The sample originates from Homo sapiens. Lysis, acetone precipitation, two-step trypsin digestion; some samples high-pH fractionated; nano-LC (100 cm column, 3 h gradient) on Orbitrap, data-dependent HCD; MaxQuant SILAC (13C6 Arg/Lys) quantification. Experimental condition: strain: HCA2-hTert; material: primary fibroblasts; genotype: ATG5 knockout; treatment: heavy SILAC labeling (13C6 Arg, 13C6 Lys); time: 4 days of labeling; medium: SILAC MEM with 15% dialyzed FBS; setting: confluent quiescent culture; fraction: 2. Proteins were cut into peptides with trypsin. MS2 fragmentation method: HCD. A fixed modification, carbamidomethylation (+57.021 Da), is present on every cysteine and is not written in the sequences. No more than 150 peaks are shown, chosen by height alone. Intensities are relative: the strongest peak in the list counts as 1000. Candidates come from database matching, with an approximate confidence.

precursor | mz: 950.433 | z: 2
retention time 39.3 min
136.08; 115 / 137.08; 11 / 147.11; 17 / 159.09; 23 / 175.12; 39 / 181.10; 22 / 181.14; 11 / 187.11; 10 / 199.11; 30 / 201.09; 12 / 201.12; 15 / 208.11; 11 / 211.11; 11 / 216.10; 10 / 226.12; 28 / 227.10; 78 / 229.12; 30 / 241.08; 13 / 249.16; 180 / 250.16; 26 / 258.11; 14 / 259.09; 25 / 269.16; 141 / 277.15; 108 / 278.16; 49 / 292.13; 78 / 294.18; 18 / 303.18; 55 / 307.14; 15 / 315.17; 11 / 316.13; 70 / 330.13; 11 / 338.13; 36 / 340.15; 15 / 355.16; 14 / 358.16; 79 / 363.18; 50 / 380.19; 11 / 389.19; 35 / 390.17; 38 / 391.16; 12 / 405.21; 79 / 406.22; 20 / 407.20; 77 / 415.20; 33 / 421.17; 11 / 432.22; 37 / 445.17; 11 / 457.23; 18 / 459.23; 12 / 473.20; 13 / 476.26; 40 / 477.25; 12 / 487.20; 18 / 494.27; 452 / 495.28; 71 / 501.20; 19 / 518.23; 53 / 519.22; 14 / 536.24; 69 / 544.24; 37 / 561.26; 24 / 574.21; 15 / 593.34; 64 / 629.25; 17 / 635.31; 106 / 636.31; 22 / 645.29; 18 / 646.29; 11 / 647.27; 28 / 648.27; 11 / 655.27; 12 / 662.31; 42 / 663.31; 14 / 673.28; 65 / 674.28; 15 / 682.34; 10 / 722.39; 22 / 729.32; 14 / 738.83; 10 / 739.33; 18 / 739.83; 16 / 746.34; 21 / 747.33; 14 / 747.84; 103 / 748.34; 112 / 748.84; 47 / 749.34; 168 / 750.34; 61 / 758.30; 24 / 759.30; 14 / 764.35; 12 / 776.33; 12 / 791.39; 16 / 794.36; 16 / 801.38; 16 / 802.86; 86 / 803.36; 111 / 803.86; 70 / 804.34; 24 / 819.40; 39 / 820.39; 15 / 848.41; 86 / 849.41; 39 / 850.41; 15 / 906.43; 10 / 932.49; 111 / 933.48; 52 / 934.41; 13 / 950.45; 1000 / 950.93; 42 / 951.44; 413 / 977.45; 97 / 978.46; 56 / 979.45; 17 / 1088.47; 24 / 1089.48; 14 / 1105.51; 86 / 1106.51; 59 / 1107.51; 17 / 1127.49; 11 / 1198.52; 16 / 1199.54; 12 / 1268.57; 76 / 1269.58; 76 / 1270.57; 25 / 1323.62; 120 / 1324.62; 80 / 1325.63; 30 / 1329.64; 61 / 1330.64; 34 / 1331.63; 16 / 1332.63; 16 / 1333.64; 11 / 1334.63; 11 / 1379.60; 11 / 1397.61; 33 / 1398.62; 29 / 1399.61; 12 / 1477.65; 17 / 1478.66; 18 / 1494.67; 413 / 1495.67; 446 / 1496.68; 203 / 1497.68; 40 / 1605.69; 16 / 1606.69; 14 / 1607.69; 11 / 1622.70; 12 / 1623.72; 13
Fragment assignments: 1495.67 y12 iso1, 1494.67 y12, 1496.68 y12 iso2, 249.16 a2, 749.34 y6, 136.08 imm Y, 748.34 y12^2+ iso1, 803.36 y13-H2O^2+ iso1, 277.15 b2, 747.84 y12^2+, 977.45 y8, 802.86 y13-H2O^2+, 848.41 y7, 1105.51 y9, 405.21 b3, 1268.57 y10, 1269.58 y10 iso1, 803.86 y13-H2O^2+ iso2, 750.34 y6 iso1, 1106.51 y9 iso1, 978.46 y8 iso1, 303.18 y2, 518.23 internal YQPE, 278.16 b2 iso1, 748.84 y12^2+ iso2, 662.31 y5, 1497.68 y12 iso3, 175.12 y1, 849.41 y7 iso1, 390.17 internal PEY, 432.22 y3, 544.24 y4-NH3, 1397.61 y11, 415.20 y3-NH3, 1398.62 y11 iso1, 647.27 internal PEYQE, 250.16 a2 iso1, 561.26 y4, 746.34 internal PEYQEV, 406.22 b3 iso1, 645.29 y5-NH3, 1478.66 y12-NH3 iso1, 739.33 y12-NH3^2+, 1477.65 y12-NH3, 1107.51 y9 iso2, 1605.69 y13-NH3, 850.41 y7 iso2, 1606.69 y13-NH3 iso1, 355.16 internal QPE, 663.31 y5 iso1, 519.22 internal YQPE iso1, 1607.69 y13-NH3 iso2, 137.08 imm Y iso1, 648.27 internal PEYQE iso1, 1379.60 y11-H2O, 421.17 internal EYQ, 646.29 y5-NH3 iso1, 738.83 y12-H2O^2+
Top hit: LYQPEYQEVSTEEQR isolated at M+1
Estimated confidence: moderate
Other candidates: LYQ[Deamidated]PEYQEVSTEEQR (very low)
A deamidated peptide is hard to tell from a heavier isotope of the unmodified one.
From protein: Hypoxia up-regulated protein 1 (HYOU1, Q9Y4L1)
Neutral mass: 1898.851 Da (M+1 peak)